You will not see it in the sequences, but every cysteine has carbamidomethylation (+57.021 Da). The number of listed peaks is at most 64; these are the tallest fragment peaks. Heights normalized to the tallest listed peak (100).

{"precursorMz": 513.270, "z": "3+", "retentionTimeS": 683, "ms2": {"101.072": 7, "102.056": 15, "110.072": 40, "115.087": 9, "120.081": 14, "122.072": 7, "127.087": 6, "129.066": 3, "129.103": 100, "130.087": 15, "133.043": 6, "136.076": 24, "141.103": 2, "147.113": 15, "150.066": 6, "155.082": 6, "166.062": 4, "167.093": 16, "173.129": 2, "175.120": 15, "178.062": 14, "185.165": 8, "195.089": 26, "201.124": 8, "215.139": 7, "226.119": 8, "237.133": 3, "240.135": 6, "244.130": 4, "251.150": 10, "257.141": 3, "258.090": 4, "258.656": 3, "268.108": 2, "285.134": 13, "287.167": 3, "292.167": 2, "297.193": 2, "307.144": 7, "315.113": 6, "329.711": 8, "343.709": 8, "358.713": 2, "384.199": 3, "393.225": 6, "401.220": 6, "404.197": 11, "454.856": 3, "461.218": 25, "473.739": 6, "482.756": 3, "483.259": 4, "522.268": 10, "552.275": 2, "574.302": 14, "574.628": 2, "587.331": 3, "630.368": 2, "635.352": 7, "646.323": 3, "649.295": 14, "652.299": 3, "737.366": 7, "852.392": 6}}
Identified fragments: y1 at 147.11 | y2 at 307.14 | y3 at 404.20 | y4 at 461.22 | y5 at 574.30 | y6 at 737.37 | y7 at 852.39 | b2 at 195.09 | b5^2 at 287.17 | b6^2 at 343.71 | b7^2 at 401.22 | b8^2 at 482.76 | y1-H2O at 129.10 | y1-NH3 at 130.09 | a2 at 167.09 | int. GPC at 315.11 | imm H at 110.07 | imm C(cam) at 133.04 | imm Y at 136.08 | b8^2 isotope at 483.26
Peptide call: GHKLHLDYIGPCK
Match probability: 99%
Chemical formula: C69H108N20O18S
Bond coverage: 9 of 12
Protein: SPARC (SPARC, P09486)
Protein's organism: Homo sapiens
Observed mass: 1536.788 Da
Order taken from the database: G1-H2, K3-H5

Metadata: In terms of species, the sample is from Homo sapiens. Sample details: material: PBMC culture supernatant; treatment: inflammatory stimulation plus dexamethasone; method: Q Exactive LC-MS/MS. Proteolytic enzyme: trypsin. Peptide fragmentation: HCD.